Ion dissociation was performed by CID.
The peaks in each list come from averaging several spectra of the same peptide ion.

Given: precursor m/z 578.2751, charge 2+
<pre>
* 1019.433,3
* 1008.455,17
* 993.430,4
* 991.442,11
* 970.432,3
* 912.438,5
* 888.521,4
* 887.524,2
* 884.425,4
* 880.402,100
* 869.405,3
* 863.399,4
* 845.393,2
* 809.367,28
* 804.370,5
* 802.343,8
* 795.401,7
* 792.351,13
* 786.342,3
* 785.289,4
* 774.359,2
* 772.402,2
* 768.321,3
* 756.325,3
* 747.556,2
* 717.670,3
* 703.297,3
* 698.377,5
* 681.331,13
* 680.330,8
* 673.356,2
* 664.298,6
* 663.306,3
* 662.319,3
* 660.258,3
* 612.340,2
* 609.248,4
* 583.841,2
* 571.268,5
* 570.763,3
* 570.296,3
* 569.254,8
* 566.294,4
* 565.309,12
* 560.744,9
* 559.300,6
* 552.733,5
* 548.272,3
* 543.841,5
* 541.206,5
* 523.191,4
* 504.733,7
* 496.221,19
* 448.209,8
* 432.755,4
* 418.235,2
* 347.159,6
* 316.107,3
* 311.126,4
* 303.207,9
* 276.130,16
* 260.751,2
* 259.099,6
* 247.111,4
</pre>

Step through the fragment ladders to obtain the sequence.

Precursor (2+) at m/z 578.2751: neutral mass 1154.536 Da.

y ladder from the C-terminus, baseline water + proton = 19.018:
y2 303.207: +284.189 = tentatively K + R, order unknown
y3 418.235: +115.028 = D
y4 565.309: +147.074 = F
y5 680.330: +115.021 = D
y6 809.367: +129.037 = E
y7 880.402: +71.035 = A
y8 1008.455: +128.053 = Q
From the end of the y ladder to the whole peptide (MH+): 147.09 = F

From these steps alone: FQAEDFD<284.189>.

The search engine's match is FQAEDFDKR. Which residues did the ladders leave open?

The gap of 284.189 is KR, calculated 284.196.
Peptide mass: 1154.536 Da (calculated).

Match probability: 0.99
Peak annotations: b2-NH3 = 259.099, b2 = 276.130, y2 = 303.207, internal-AED = 316.107, y3 = 418.235, y8-NH3^2 = 496.221, y8^2 = 504.733, y4-NH3 = 548.272, y4 = 565.309, parent-H2O^2 = 569.254, y5-H2O = 662.319, y5-NH3 = 663.306, y5 = 680.330, y6-NH3 = 792.351, y6 = 809.367, y7 = 880.402, y8-NH3 = 991.442, y8 = 1008.455